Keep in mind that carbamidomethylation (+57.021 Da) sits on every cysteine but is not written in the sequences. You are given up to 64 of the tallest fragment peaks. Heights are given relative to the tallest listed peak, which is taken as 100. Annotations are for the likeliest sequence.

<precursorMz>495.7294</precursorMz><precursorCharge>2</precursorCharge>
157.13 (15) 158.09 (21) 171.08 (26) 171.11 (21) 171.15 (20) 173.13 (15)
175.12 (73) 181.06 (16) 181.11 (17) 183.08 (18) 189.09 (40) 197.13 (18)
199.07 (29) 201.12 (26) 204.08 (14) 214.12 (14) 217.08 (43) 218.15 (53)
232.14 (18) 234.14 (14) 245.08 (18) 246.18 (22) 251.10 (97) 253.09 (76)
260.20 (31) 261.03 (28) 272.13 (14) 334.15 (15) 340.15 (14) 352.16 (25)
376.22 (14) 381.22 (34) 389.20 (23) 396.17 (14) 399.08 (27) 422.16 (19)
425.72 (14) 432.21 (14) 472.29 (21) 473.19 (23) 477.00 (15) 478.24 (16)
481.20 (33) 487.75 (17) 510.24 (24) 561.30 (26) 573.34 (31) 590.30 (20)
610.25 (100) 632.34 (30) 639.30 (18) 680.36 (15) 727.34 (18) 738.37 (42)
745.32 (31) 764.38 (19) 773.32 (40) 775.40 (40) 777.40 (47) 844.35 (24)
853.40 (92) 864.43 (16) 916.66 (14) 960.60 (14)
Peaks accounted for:
  218.15 y2
  381.22 y3
  639.30 y5
  738.37 y6
  853.40 y7
  253.09 b2
  352.16 b3
  481.20 b4
  610.25 b5
  773.32 b6
  844.35 b7
  201.12 y2-NH3
  334.15 b3-H2O
  745.32 a6
  422.16 internal EEY
  473.19 internal DVEE
First choice: HDVEEYAK - firm, 99%
Monoisotopic mass: 989.4454 Da
Precursor error: -1.2 ppm
Explained intensity: 36%
Bond coverage: 7 of 7

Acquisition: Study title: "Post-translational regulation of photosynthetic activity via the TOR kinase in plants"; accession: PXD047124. Organism(s): Nicotiana benthamiana. Conditions of this sample: material: leaf; treatment: biotin labelling; time: 30 min; extract: streptavidin enrichment of biotinylated proteins. Proteolysis: trypsin. Instrument = Q Exactive; fragmentation = HCD.